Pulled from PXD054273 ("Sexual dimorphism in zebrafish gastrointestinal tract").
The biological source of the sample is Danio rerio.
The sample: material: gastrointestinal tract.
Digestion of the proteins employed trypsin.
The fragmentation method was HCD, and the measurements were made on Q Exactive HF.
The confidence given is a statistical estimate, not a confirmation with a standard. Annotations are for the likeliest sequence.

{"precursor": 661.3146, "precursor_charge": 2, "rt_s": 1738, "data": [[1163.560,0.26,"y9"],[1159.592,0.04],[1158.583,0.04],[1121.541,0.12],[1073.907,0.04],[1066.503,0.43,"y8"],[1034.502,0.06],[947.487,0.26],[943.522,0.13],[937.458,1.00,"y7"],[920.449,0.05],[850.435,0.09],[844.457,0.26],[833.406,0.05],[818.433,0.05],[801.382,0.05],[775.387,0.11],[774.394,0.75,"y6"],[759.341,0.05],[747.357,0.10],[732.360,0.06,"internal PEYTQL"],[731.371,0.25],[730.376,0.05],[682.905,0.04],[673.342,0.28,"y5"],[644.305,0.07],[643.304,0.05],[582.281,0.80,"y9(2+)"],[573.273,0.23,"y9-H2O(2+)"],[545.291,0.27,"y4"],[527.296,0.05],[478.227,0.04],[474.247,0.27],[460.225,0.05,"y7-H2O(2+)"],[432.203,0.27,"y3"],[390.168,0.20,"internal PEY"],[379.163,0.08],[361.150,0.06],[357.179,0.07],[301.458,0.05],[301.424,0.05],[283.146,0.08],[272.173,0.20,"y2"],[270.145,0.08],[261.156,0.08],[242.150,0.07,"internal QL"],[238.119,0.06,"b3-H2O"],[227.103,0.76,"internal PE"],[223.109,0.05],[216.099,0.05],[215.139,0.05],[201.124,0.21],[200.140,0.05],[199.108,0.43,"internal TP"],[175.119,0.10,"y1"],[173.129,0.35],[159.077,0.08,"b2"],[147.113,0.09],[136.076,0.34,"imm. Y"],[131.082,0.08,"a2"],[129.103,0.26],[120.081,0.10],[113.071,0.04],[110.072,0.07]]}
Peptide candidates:
  GTPEYTQLC(cam)PR (0.99)
Modifications: carbamidomethylation on C9 | Calculated mass: 1320.6132 Da | Precursor error: +1.1 ppm | Intensity explained: 62% | Backbone bonds with an ion: 9 of 10 | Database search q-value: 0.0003 | Source protein: Fibrillin-1 (fbn1, A0AC58HW06) | Location: 1040-1050 | Precursor neutral mass: 1320.615 Da | Residues whose order the peaks leave open: G1-T2